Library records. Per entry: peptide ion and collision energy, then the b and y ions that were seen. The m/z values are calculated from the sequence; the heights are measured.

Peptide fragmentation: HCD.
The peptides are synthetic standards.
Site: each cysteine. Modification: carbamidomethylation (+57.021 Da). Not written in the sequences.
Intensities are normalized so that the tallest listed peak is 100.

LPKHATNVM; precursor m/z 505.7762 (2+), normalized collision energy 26
150.058 16 y1+
211.144 4 b2+
249.127 10 y2+
339.239 3 b3+
363.170 1 y3+
381.716 15 b7++
400.708 2 y7++
431.251 100 b8++
449.234 38 y8++
464.217 2 y4+
476.298 2 b4+
547.335 4 b5+
648.383 5 b6+
672.313 4 y6+
762.426 14 b7+
800.408 8 y7+
861.494 14 b8+
897.461 11 y8+

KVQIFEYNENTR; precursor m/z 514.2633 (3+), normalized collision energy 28
175.119 11 y1+
228.171 2 b2+
276.167 10 y2+
308.694 7 b5++
317.151 8 y5++
356.229 19 b3+
373.216 3 b6++
390.210 52 y3+
398.683 13 y6++
469.313 80 b4+
519.252 68 y4+
536.738 4 y8++
576.290 3 b9++
616.382 42 b5+
633.295 100 y5+
745.424 93 b6+
796.358 44 y6+
908.488 9 b7+
925.401 11 y7+
1022.531 3 b8+

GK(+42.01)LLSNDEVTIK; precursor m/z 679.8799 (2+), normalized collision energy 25
147.113 8 y1+
228.134 100 b2+
260.197 4 y2+
341.218 80 b3+
361.245 16 y3+
454.302 16 b4+
460.313 4 y4+
541.334 4 b5+
566.316 6 y10++
589.356 3 y5+
651.369 4 y11++
704.383 5 y6+
818.425 15 y7+
905.457 71 y8+
998.515 3 b9+
1018.542 73 y9+
1099.563 2 b10+
1131.626 58 y10+

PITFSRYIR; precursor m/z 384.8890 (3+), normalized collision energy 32
175.119 67 y1+
211.144 6 b2+
288.203 5 y2+
347.703 4 y5++
421.238 18 y6++
451.266 11 y3+
471.761 100 y7++
528.303 90 y8++
942.516 3 y7+

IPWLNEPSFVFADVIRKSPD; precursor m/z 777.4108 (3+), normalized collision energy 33
134.045 13 y1+
211.144 40 b2+
231.098 99 y2+
318.130 24 y3+
358.208 6 y6++
397.223 63 b3+
407.743 18 y7++
446.225 8 y4+
465.256 12 y8++
500.775 16 y9++
510.307 13 b4+
574.309 36 y10++
602.326 20 y5+
623.843 11 y11++
624.350 13 b5+
697.377 10 y12++
715.410 27 y6+
740.893 5 y13++
753.393 34 b6+
789.420 100 y14++
814.478 37 y7+
853.941 21 y15++
910.963 43 y16++
929.505 55 y8+
937.478 21 b8+
967.505 58 y17++
1000.542 68 y9+
1007.051 5 b17++
1050.568 9 b18++
1060.544 30 y18++
1084.546 34 b9+
1109.071 8 y19++
1147.611 90 y10+
1183.615 21 b10+
1246.679 24 y11+
1330.683 3 b11+
1393.747 6 y12+
1480.779 5 y13+
1577.832 20 y14+

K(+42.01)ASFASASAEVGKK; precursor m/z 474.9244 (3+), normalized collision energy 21
147.113 6 y1+
242.150 20 b2+
316.192 6 y6++
317.663 3 b6++
329.182 3 b3+
332.229 6 y3+
353.182 3 b7++
359.708 19 y7++
395.227 11 y8++
396.698 6 b8++
431.298 11 y4+
438.743 9 y9++
474.261 22 y10++
476.250 5 b4+
496.738 2 b10++
547.287 10 b5+
547.796 8 y11++
560.340 13 y5+
591.312 100 y12++
626.830 28 y13++
631.377 17 y6+
634.320 7 b6+
705.357 5 b7+
718.409 30 y7+
789.446 8 y8+
876.479 2 y9+
947.516 2 y10+

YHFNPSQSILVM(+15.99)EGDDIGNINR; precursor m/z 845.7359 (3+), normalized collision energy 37
175.119 88 y1+
289.162 24 y2+
301.130 87 b2+
402.246 41 y3+
448.198 21 b3+
481.212 25 b8++
562.241 63 b4+
573.310 100 y5+
686.394 96 y6+
731.354 15 y13++
801.421 65 y7+
916.448 21 y8+
961.416 24 b8+
973.470 85 y9+
1074.500 43 b9+
1102.512 70 y10+
1186.569 24 y21++
1187.584 41 b10+
1286.653 22 b11+

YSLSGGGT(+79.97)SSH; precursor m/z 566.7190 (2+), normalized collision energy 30
156.077 20 y1+
243.109 8 y2+
251.103 54 b2+
330.141 14 y3+
341.613 3 y7++
364.187 2 b3+
385.129 9 y8++
441.671 12 y9++
451.219 9 b4+
508.240 3 b5+
568.176 4 y5+
625.198 14 y6+
682.219 51 y7+
769.251 100 y8+
882.335 32 y9+
969.367 21 y10+

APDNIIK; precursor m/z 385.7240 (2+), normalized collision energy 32
147.113 35 y1+
169.097 7 b2+
260.197 20 y2+
350.205 100 y6++
373.281 4 y3+
398.167 4 b4+
487.324 15 y4+
511.251 4 b5+
602.351 56 y5+
699.404 27 y6+

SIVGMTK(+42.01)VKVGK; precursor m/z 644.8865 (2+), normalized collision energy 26
147.113 5 y1+
201.123 41 b2+
204.134 16 y2+
300.192 10 b3+
303.203 11 y3+
357.213 7 b4+
401.263 2 y7++
431.298 10 y4+
466.784 5 y8++
488.254 2 b5+
495.294 25 y9++
530.366 9 y5+
544.828 100 y10++
589.301 2 b6+
601.370 2 y11++
700.472 9 y6+
759.407 2 b7+
801.519 24 y7+
858.475 5 b8+
932.560 11 y8+
986.570 2 b9+
989.581 56 y9+
1085.639 12 b10+
1088.650 36 y10+
1142.660 2 b11+